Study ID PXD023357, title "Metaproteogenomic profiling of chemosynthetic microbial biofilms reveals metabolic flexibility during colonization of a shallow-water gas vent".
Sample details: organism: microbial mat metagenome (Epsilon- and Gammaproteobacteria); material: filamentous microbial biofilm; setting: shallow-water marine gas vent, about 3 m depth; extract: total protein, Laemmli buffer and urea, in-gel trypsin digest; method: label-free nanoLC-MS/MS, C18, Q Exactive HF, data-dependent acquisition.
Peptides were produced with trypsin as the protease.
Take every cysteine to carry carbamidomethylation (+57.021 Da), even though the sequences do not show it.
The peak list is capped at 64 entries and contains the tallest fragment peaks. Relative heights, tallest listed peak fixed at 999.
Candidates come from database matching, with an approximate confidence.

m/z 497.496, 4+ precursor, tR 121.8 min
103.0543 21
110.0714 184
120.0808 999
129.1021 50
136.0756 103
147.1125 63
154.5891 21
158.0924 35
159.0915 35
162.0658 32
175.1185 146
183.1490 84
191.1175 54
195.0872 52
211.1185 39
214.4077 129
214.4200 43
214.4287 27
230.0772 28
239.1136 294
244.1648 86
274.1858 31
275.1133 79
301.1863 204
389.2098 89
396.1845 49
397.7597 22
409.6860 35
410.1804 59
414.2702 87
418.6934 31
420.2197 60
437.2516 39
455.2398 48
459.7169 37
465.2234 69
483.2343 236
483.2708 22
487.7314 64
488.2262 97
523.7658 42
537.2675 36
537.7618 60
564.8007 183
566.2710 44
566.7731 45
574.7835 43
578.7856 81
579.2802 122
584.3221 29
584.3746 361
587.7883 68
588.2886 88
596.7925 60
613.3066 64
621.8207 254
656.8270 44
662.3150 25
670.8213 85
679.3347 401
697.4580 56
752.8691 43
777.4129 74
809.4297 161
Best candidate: HTPFFDNYRPQFYVR - 99%
Modified residues: none
Elemental formula: C95H127N25O23
Calculated monoisotopic mass: 1985.9537 Da
Intensity explained: 56%
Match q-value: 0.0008
Residues the ladder does not order: H1-T2, P3-F4, P10-Q11
Matched peaks:
175.1185 y1
274.1858 y2
437.2516 y3
584.3221 y4
809.4297 y6
483.2708 y7^2
564.8007 y8^2
621.8207 y9^2
679.3347 y10^2
752.8691 y11^2
239.1136 b2
483.2343 b4
158.0924 y1-17
420.2197 y3-17
613.3066 y9-17^2
670.8213 y10-17^2
465.2234 b4-18
211.1185 a2
455.2398 a4
230.0772 int(DN)
110.0714 imm. H
120.0808 imm. F
136.0756 imm. Y